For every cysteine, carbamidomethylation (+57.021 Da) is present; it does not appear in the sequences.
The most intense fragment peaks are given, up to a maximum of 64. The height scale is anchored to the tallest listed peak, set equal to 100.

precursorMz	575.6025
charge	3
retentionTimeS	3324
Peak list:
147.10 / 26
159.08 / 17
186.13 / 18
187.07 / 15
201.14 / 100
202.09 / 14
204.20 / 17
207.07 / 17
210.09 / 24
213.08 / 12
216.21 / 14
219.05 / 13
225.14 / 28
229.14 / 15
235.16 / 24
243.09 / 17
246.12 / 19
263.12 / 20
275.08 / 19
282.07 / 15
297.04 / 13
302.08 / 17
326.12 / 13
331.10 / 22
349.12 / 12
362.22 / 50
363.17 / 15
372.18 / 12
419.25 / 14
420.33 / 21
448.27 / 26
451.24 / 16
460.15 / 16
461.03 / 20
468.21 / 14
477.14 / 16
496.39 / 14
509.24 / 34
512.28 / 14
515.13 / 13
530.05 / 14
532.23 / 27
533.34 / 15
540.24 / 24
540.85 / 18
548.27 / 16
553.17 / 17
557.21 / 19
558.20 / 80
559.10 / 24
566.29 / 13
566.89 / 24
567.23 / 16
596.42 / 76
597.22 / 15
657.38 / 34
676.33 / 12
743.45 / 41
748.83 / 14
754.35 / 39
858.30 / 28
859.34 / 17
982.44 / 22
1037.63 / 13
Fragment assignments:
- y1+, 147.10
- y2+, 204.20
- y3+, 275.08
- y4+, 362.22
- y5+, 509.24
- y6+, 596.42
- y7+, 743.45
- y7++, 372.18
- y14++, 748.83
- b2+, 229.14
- b6+, 657.38
- b7+, 754.35
- b9+, 982.44
- y2-H2O+, 186.13
- a2+, 201.14
- y4+ isotope, 363.17
- y6+ isotope, 597.22
Call: DISHM(ox)GPLDFSFSAGK
Certainty: 95%
PTMs: oxidation on M5 | Molecular formula: C76H113N19O25S | Monoisotopic mass: 1723.7876 Da | Precursor mass error: -1.1 ppm | Bonds covered: 10 of 15 | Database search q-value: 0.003 | Protein match: Zinc finger and SCAN domain-containing protein 10 (Zscan10, Q3URR7) | Protein positions: 124-139

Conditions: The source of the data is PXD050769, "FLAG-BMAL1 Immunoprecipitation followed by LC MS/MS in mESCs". Biological source: Mus musculus. Sample conditions: strain: embryonic stem cells; material: nuclear extract; genotype: FLAG-BMAL1 expressing; treatment: anti-FLAG immunoprecipitation; extract: anti-FLAG pull-down, on-bead tryptic digest. The digest was prepared with trypsin. The peptide ions were fragmented by HCD; the mass spectrometer was LTQ Orbitrap. Fragment masses are of low resolution, good to about 0.5 m/z.